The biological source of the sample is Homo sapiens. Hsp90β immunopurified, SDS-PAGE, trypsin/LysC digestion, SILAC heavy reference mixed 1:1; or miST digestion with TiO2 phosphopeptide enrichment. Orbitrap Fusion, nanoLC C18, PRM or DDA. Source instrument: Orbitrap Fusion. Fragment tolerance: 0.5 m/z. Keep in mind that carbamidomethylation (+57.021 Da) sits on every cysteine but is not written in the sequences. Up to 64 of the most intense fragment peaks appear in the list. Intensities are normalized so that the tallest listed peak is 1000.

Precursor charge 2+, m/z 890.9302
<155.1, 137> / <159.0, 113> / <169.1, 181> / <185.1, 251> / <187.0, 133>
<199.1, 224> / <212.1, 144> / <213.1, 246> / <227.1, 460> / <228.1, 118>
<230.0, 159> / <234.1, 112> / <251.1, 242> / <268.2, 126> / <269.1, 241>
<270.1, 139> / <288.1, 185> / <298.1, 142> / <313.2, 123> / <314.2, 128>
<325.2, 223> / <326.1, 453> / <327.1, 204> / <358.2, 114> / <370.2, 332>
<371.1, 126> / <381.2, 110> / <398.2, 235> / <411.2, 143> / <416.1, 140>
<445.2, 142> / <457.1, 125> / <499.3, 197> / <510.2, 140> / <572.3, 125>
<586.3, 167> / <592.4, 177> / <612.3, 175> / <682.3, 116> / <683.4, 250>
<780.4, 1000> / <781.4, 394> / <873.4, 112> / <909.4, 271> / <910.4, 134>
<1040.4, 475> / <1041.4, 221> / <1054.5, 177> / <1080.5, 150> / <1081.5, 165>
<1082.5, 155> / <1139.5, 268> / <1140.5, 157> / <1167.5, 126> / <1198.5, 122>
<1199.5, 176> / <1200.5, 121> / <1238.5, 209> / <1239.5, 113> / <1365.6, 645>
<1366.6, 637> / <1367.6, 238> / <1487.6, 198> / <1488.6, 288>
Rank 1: GATGEPEVMEPALEGTGK(+8), very strong
Calculated monoisotopic mass: 1779.8440 Da | Matched intensity: 46% | Organism: Homo sapiens | Order not shown by the fragments: G1-T3, G4-E5, P6-E7, P11-A12
Fragment matches:
- y1, 155.1
- y2, 212.1
- y3, 313.2
- y4, 370.2
- y5, 499.3
- y6, 612.3
- y8, 780.4
- y9, 909.4
- y10, 1040.4
- y11, 1139.5
- y13, 1365.6
- b3, 230.0
- b5, 416.1
- b4-18, 269.1
- b5-18, 398.2
- y7 or y13^2, 683.4
- y8 13C, 781.4
- y9 13C, 910.4
- y10 13C, 1041.4
- y11 13C, 1140.5
- y13 13C, 1366.6